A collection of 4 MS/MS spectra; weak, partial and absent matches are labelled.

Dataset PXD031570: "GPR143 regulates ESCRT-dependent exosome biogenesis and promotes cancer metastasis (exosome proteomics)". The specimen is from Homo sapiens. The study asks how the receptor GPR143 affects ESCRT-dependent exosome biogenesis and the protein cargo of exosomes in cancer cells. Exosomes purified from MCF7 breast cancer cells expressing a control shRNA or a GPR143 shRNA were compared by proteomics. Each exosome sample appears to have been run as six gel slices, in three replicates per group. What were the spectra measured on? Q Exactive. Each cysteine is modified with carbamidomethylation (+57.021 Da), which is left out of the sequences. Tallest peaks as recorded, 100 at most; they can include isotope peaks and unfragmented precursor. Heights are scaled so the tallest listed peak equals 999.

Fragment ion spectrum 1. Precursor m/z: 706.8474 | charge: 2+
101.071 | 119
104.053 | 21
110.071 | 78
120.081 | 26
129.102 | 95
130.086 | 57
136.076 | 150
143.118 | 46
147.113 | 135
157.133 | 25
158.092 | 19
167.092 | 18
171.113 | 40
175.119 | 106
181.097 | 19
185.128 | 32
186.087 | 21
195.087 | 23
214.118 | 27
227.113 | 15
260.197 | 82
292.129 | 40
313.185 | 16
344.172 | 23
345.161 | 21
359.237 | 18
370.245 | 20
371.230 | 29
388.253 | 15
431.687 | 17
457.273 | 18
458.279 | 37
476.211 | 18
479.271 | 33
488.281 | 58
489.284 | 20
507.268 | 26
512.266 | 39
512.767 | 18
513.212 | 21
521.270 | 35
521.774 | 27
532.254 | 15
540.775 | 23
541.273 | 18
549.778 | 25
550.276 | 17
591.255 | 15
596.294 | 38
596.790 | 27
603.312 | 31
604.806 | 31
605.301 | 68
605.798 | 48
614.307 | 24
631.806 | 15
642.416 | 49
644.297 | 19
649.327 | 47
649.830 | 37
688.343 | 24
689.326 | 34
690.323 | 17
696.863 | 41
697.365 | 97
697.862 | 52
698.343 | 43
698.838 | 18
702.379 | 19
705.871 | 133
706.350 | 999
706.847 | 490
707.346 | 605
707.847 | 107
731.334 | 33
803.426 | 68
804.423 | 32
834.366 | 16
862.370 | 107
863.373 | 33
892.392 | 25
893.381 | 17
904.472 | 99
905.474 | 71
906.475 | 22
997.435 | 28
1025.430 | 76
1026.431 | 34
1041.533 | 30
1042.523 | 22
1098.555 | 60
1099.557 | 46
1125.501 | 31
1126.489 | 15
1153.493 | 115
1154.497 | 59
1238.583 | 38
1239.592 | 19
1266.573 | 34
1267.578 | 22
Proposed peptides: unassigned

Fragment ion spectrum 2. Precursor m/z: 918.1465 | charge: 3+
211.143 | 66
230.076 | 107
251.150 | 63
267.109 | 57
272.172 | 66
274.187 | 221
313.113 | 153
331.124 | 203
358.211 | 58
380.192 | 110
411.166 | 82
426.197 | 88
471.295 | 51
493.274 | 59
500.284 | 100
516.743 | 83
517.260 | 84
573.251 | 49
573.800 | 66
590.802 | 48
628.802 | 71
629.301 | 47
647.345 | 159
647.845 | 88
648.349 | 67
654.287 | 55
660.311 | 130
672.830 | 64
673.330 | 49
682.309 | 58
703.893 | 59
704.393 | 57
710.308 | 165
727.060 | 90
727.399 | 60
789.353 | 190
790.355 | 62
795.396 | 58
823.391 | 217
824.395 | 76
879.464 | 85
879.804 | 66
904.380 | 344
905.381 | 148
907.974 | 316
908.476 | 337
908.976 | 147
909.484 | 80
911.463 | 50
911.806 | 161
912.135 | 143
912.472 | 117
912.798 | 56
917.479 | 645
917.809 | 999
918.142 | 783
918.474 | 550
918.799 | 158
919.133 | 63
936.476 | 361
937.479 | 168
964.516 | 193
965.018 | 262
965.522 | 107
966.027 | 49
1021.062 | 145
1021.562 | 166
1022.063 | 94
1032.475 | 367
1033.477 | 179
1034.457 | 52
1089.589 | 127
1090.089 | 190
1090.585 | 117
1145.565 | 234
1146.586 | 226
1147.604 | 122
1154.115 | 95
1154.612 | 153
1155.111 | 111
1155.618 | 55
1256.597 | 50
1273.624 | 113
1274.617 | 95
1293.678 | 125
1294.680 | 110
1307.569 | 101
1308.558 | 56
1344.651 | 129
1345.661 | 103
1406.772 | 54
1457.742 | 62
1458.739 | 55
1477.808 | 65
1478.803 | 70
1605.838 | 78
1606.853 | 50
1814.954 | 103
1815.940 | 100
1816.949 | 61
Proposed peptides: none found

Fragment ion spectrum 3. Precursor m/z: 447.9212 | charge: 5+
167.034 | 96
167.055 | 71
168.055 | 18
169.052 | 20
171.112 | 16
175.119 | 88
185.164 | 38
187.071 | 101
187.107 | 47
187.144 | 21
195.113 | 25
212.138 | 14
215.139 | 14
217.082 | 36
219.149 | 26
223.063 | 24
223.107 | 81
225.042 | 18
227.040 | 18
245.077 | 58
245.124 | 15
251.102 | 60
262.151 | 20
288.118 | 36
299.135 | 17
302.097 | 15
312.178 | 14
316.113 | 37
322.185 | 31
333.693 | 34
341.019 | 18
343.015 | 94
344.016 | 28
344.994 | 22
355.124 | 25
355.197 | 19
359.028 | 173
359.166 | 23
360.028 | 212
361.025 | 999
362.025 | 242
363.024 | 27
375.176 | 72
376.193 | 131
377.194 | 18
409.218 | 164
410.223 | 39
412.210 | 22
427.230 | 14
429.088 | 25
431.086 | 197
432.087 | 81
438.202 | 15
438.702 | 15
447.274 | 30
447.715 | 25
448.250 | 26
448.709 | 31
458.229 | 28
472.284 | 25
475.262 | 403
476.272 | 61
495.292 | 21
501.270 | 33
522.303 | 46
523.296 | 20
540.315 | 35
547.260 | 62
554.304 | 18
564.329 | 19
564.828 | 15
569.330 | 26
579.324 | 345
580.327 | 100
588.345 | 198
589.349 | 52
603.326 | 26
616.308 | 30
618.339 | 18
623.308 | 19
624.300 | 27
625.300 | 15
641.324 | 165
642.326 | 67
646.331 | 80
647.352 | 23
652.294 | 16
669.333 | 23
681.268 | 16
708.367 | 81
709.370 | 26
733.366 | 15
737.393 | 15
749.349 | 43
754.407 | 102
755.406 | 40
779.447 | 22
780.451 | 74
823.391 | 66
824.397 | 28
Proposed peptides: unassigned

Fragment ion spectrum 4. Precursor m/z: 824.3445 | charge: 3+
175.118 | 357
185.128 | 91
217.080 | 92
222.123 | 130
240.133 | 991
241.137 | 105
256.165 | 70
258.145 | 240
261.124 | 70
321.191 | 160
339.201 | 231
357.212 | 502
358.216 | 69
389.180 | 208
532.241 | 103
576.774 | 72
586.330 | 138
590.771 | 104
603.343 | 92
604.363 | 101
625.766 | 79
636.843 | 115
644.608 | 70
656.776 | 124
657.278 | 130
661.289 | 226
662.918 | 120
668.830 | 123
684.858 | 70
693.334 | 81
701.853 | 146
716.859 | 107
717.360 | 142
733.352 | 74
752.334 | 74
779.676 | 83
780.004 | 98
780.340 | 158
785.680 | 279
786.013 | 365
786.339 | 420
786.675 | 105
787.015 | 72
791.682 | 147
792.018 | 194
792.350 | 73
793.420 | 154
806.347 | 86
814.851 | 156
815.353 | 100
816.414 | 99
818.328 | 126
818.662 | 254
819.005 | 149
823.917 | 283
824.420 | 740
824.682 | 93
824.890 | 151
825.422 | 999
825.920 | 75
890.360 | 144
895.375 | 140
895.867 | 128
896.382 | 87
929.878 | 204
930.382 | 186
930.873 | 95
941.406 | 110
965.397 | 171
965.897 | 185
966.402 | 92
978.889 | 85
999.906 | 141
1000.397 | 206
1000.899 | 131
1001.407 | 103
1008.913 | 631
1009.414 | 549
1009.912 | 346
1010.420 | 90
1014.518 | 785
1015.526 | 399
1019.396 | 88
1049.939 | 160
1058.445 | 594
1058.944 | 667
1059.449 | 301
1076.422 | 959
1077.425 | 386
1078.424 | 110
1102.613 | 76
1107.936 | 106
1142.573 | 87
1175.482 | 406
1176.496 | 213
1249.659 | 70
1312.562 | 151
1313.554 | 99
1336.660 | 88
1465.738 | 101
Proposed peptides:
1. EKVSAS[Phospho]SENFHVGENDENQDR, 90%
2. EKVSASS[Phospho]ENFHVGENDENQDR, 10%
The peaks do not settle the modification site.
Mods: phosphorylation on S6; Order not fixed by the main ion series: E1-K2, S4-S6, S7-F10, N15-D16, N18-D20
Peak identities (best match): [(175.118, "y1"), (532.241, "y4"), (661.289, "y5"), (890.360, "y7"), (1019.396, "y8"), (1076.422, "y9"), (1175.482, "y10"), (1312.562, "y11"), (656.776, "y11++"), (895.375, "y15++"), (258.145, "b2"), (357.212, "b3"), (929.878, "y16-H3PO4++"), (965.397, "y17-H3PO4++"), (1008.913, "y18-H3PO4++"), (240.133, "b2-H2O"), (339.201, "b3-H2O"), (791.682, "parent-H3PO4+++"), (818.328, "parent-H2O+++"), (818.662, "parent-NH3+++"), (217.080, "internal SE"), (241.137, "b2-H2O 13C"), (358.216, "b3 13C"), (657.278, "y11++ 13C"), (792.018, "parent-H3PO4+++ 13C"), (792.350, "parent-H3PO4+++ 13C2"), (819.005, "parent-NH3+++ 13C"), (895.867, "y15++ 13C"), (896.382, "y15++ 13C2"), (930.382, "y16-H3PO4++ 13C"), (930.873, "y16-H3PO4++ 13C2"), (965.897, "y17-H3PO4++ 13C"), (966.402, "y17-H3PO4++ 13C2"), (1009.414, "y18-H3PO4++ 13C"), (1009.912, "y18-H3PO4++ 13C2"), (1010.420, "y18-H3PO4++ 13C3"), (1077.425, "y9 13C"), (1078.424, "y9 13C2"), (1176.496, "y10 13C"), (1313.554, "y11 13C")]